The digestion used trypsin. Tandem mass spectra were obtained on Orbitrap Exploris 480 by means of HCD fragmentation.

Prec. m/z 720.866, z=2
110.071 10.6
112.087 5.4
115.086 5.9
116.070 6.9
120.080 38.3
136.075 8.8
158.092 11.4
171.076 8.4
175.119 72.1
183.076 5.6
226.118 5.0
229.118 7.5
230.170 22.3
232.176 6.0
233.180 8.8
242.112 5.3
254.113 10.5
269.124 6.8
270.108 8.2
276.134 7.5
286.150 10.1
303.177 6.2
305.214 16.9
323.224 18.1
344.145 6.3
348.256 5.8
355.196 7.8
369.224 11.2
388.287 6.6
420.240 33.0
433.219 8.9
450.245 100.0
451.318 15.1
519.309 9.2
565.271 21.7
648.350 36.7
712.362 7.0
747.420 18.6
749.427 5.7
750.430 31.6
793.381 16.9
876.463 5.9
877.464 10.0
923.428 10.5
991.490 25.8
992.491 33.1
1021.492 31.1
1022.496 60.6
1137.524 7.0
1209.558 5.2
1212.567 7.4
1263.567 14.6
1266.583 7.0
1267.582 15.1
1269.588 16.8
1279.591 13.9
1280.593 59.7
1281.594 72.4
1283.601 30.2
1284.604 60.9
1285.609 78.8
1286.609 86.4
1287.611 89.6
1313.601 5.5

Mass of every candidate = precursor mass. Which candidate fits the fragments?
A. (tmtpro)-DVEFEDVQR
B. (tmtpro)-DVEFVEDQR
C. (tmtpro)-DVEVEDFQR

The peptide is (tmtpro)-DVEVEDFQR (C). Matches among the b and y ions: 7 for A, 7 for B and 12 for C.

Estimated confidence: secure, 99%
Fragment matches: 112.087 = immonium R-NH3; 120.080 = immonium F; 158.092 = y1-NH3; 175.119 = y1; 286.150 = y2-NH3; 303.177 = y2; 305.214 = intact tag; 344.145 = internal VED; 420.240 = b1; 433.219 = y3-NH3; 450.245 = y3; 519.309 = b2; 565.271 = y4; 648.350 = b3; 747.420 = b4; 793.381 = y6; 876.463 = b5; 991.490 = b6; 1021.492 = y8